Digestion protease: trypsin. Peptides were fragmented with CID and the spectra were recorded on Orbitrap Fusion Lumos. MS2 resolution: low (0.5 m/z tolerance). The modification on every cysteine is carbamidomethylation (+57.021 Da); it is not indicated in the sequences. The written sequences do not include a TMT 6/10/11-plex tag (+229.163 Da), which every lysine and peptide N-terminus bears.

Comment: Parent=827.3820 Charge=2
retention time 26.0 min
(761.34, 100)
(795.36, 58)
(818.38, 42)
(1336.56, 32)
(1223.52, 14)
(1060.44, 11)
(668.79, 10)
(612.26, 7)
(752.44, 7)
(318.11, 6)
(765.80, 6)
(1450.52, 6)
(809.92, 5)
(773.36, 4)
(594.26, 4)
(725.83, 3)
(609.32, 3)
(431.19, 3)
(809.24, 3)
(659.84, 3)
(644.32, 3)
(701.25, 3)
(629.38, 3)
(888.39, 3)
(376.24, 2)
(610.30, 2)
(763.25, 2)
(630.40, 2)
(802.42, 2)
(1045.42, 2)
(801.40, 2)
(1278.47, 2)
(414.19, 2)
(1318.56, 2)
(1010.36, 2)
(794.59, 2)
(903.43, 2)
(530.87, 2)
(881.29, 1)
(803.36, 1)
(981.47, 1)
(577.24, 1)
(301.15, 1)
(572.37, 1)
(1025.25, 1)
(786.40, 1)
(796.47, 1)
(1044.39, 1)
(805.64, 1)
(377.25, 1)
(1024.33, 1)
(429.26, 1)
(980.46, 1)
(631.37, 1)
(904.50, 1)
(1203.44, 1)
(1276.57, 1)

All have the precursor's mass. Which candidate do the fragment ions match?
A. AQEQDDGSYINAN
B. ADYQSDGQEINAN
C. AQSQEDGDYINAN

Chosen: C (AQSQEDGDYINAN).

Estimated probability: 0.99
Fragment matches:
ion	m/z
y3	318.11
y4	431.19
y5	594.26
b4	644.32
b5	773.36
p-18^2	818.38
b6	888.39
b8	1060.44
b9	1223.52
b10	1336.56
b11	1450.52